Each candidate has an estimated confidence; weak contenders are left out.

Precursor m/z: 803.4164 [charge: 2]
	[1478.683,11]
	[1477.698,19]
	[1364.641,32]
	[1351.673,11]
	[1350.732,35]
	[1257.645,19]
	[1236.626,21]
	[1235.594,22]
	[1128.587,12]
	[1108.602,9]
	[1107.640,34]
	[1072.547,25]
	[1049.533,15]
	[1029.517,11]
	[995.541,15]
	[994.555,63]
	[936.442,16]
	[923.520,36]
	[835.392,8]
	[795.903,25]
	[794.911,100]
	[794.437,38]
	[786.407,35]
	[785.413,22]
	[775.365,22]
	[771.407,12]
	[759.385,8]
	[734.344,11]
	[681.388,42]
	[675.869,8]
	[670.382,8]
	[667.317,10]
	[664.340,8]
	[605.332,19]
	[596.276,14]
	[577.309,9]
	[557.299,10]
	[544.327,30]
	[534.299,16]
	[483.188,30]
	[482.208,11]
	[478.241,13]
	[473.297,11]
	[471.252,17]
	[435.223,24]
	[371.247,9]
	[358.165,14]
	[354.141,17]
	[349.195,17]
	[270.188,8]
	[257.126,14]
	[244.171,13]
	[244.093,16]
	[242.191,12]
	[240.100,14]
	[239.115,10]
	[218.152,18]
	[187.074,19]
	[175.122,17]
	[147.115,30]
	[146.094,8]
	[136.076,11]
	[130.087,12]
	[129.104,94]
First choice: KLEGELTEEVEMAK, probability 0.99
Modifications: none; Calculated monoisotopic mass: 1604.7967 Da; Bonds covered: 11 of 13; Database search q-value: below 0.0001; Protein match: Structural maintenance of chromosomes protein 1A (SMC1A, Q14683); Taxon: Homo sapiens; Residues whose order the peaks leave open: G4-E5
Peak assignments: 129.104: y1-18 | 130.087: y1-17 | 147.115: y1 | 218.152: y2 | 242.191: b2 | 349.195: y3 | 358.165: EEV internal | 478.241: y4 | 557.299: b5 | 577.309: y5 | 670.382: b6 | 794.911: precursor-17^2 | 835.392: y7 | 936.442: y8 | 1029.517: b9 | 1049.533: y9 | 1128.587: b10 | 1235.594: y11 | 1257.645: b11 | 1364.641: y12 | 1477.698: y13

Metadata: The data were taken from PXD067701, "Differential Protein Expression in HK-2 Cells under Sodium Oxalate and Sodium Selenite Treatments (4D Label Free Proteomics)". The biological material was derived from Homo sapiens. The sample: strain: HK-2; material: cells. Proteolysis was carried out with trypsin. Instrument = Q Exactive; fragmentation = HCD.